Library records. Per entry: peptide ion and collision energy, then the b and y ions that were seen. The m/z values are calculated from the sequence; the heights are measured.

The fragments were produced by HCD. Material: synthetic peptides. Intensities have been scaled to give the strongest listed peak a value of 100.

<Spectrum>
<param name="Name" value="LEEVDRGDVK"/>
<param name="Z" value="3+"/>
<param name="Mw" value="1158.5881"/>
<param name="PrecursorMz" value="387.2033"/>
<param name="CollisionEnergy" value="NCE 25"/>
<mz_array>147.11 243.13 246.18 287.67 345.18 372.18 394.72 418.23 457.71 459.24 523.76 574.33 689.36 788.43 914.42</mz_array>
<intensity_array>31 26 100 3 3 2 8 2 3 64 88 4 5 5 2</intensity_array>
<annotation>"y1" "b2" "y2" "y5²⁺" "y6²⁺" "b3" "y7²⁺" "y4" "b8²⁺" "y8²⁺" "y9²⁺" "y5" "y6" "y7" "b8"</annotation>
</Spectrum>

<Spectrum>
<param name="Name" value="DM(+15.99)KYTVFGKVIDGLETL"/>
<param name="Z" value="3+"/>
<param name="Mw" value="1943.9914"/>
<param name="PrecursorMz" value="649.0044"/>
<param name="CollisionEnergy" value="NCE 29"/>
<mz_array>132.10 233.15 263.07 362.19 391.16 543.77 554.23 593.30 596.33 649.84 655.28 707.36 735.87 754.34 760.41 792.41 856.93 901.41 907.46 958.43 1086.53</mz_array>
<intensity_array>59 100 12 4 7 2 9 7 2 12 10 10 22 16 4 28 33 9 10 3 3</intensity_array>
<annotation>"y1" "y2" "b2" "y3" "b3" "b9²⁺" "b4" "b10²⁺" "y11²⁺" "b11²⁺" "b5" "b12²⁺" "b13²⁺" "b6" "y7" "b14²⁺" "b15²⁺" "b7" "b16²⁺" "b8" "b9"</annotation>
</Spectrum>

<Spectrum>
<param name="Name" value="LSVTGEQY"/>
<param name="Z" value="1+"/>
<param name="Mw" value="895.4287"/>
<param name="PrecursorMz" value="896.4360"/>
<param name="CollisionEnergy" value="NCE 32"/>
<mz_array>182.08 201.12 310.14 439.18 458.26 496.20 587.30 597.25 696.32 715.36 783.35</mz_array>
<intensity_array>34 89 100 23 13 6 21 37 8 11 1</intensity_array>
<annotation>"y1" "b2" "y2" "y3" "b5" "y4" "b6" "y5" "y6" "b7" "y7"</annotation>
</Spectrum>

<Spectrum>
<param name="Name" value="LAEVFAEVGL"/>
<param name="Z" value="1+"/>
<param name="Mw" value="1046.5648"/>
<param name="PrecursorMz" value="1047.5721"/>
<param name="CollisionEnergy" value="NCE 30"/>
<mz_array>132.10 185.13 189.12 288.19 314.17 413.24 417.23 488.27 560.31 631.34 635.34 760.39 859.46 916.48 934.49</mz_array>
<intensity_array>2 40 7 8 100 57 5 5 38 44 5 43 4 5 3</intensity_array>
<annotation>"y1" "b2" "y2" "y3" "b3" "b4" "y4" "y5" "b5" "b6" "y6" "b7" "b8" "b9" "y9"</annotation>
</Spectrum>

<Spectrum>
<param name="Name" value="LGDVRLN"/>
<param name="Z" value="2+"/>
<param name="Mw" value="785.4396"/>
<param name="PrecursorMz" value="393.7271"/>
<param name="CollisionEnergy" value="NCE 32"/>
<mz_array>171.11 286.14 402.25 501.31 616.34 673.36</mz_array>
<intensity_array>9 5 7 100 24 91</intensity_array>
<annotation>"b2" "b3" "y3" "y4" "y5" "y6"</annotation>
</Spectrum>

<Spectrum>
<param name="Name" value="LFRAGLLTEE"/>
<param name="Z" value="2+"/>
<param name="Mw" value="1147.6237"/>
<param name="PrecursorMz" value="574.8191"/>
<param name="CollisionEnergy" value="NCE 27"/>
<mz_array>148.06 261.16 277.10 329.71 378.15 386.25 417.26 436.77 488.30 491.23 501.29 545.32 658.40 732.38 771.49 872.54 888.48 1001.58 1035.55</mz_array>
<intensity_array>69 5 40 2 45 6 14 21 5 9 16 6 41 1 100 75 15 43 4</intensity_array>
<annotation>"y1" "b2" "y2" "b6²⁺" "y3" "b7²⁺" "b3" "b8²⁺" "b4" "y4" "b9²⁺" "b5" "b6" "y7" "b7" "b8" "y8" "b9" "y9"</annotation>
</Spectrum>

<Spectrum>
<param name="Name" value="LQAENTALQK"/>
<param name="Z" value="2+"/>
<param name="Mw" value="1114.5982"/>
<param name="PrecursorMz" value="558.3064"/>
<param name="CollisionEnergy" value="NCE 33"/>
<mz_array>147.11 242.15 275.17 313.19 388.26 459.29 501.76 560.34 674.38 728.36 803.43 874.46 1002.52</mz_array>
<intensity_array>10 68 14 11 15 11 3 8 15 3 18 100 4</intensity_array>
<annotation>"y1" "b2" "y2" "b3" "y3" "y4" "y9²⁺" "y5" "y6" "b7" "y7" "y8" "y9"</annotation>
</Spectrum>

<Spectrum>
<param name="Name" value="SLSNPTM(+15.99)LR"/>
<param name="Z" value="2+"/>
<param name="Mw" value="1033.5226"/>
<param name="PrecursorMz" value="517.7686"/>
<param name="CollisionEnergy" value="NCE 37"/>
<mz_array>175.12 201.12 288.16 288.20 317.17 435.24 536.29 633.34 747.38 834.41</mz_array>
<intensity_array>17 68 12 12 45 7 18 100 15 39</intensity_array>
<annotation>"y1" "b2" "b3" "y2" "y5²⁺" "y3" "y4" "y5" "y6" "y7"</annotation>
</Spectrum>